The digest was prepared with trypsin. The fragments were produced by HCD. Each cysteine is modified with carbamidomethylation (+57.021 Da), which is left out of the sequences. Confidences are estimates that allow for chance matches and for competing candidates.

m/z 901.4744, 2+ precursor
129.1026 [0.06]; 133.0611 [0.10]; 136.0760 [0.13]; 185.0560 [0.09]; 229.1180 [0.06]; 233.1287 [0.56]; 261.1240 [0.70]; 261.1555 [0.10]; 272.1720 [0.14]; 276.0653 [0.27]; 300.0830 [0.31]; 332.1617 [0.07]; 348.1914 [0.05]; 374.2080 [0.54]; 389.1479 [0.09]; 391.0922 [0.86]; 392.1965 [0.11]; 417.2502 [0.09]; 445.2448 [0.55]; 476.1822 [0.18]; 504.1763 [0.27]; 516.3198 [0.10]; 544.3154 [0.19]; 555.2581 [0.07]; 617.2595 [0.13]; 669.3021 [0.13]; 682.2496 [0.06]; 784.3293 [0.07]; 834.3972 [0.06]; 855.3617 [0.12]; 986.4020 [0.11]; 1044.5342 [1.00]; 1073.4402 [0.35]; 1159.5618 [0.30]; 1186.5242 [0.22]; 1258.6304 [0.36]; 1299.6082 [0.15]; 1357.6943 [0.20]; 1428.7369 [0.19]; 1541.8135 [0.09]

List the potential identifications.
PYLAVVDPLNVMSMPR
Est. probability: 99%

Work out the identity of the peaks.
m/z 1044.5342: y9
m/z 261.1240: b2
m/z 233.1287: a2
m/z 445.2448: b4
m/z 374.2080: b3
m/z 1258.6304: y11
m/z 1159.5618: y10
m/z 1357.6943: y12
m/z 1428.7369: y13
m/z 544.3154: b5
m/z 272.1720: y2
m/z 136.0760: imm. Y
m/z 516.3198: a5
m/z 1541.8135: y14
m/z 417.2502: a4
m/z 834.3972: y7
m/z 348.1914: int(YLA)

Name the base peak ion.
The annotation at m/z 1044.5342 is y9, which stands for the last 9 residues (PLNVMSMPR), charge 1+.

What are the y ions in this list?
y2, y7, y9, y10, y11, y12, y13 and y14.

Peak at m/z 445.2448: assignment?
The annotation at m/z 445.2448 is b4, which stands for the first 4 residues (PYLA), charge 1+.